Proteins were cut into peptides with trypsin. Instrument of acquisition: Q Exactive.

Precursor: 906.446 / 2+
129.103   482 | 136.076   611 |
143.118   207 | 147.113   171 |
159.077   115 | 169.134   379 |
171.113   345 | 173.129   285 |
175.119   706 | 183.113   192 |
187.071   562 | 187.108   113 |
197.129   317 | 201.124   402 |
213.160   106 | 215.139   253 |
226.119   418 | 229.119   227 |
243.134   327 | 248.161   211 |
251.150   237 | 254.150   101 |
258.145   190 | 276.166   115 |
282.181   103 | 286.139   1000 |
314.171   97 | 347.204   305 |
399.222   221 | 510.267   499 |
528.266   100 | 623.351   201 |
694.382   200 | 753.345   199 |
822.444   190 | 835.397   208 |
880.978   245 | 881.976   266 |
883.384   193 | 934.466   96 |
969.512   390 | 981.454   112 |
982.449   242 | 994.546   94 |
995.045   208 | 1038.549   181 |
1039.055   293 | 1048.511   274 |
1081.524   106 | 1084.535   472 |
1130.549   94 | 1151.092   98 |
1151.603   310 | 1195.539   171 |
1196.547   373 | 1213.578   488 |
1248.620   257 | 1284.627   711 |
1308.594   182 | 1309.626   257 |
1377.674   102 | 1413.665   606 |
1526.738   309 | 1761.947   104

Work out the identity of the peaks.
b3 at 286.139, y11 at 1284.627, y1 at 175.119, imm(Y) at 136.076, y12 at 1413.665, b2 at 187.071, y4 at 510.267, y10 at 1213.578, y9 at 1084.535, y8 at 969.512, y10-NH3 at 1196.547, internal AV at 171.113, internal LE at 243.134, y13 at 1526.738, y3 at 347.204, internal LE-CO at 215.139, b4 at 399.222, internal AV-CO at 143.118, y5 at 623.351, y6 at 694.382, a3 at 258.145, y7 at 822.444, a2 at 159.077, y2 at 276.166, internal VL at 213.160, b5 at 528.266, internal LEA at 314.171

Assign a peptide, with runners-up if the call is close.
DAVLEAEDFQALYATR [almost certain, 99%]

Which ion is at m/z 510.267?
The identity of the m/z 510.267 peak is y4: the last 4 residues (YATR), charge 1+.

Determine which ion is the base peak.
The ion at m/z 286.139 is b3, corresponding to the first 3 residues (DAV), charge 1+.

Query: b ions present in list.
b2, b3, b4 and b5.

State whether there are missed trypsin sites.
No missed cleavages.